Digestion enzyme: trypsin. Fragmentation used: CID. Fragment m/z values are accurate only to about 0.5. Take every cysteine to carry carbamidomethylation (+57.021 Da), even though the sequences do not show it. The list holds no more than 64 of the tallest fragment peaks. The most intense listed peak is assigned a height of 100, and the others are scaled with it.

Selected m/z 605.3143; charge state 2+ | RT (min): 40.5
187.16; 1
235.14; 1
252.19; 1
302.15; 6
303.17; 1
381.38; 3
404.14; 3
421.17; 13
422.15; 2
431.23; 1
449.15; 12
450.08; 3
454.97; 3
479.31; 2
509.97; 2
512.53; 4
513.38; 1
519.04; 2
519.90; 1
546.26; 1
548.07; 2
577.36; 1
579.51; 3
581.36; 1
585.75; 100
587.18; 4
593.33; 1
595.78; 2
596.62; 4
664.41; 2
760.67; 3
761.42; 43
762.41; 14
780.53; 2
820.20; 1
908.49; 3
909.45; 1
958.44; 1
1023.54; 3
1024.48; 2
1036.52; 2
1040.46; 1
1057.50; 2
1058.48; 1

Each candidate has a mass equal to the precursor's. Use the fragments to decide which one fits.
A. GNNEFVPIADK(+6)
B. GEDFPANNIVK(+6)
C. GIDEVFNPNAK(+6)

B, that is, GEDFPANNIVK(+6). How many b and y ions does each candidate match? 2 for A, 16 for B and 2 for C.

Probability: 99%
Peak identities: y2 = 252.19, b3 = 302.15, y7(2+) = 381.38, a4 = 421.17, b4 = 449.15, b4 iso1 = 450.08, y8(2+) = 454.97, y4 = 479.31, y9(2+) = 512.53, y6 = 664.41, y7 = 761.42, y7 iso1 = 762.41, y8 = 908.49, y8 iso1 = 909.45, b9 = 958.44, y9 = 1023.54, y9 iso1 = 1024.48, b10 = 1057.50, b10 iso1 = 1058.48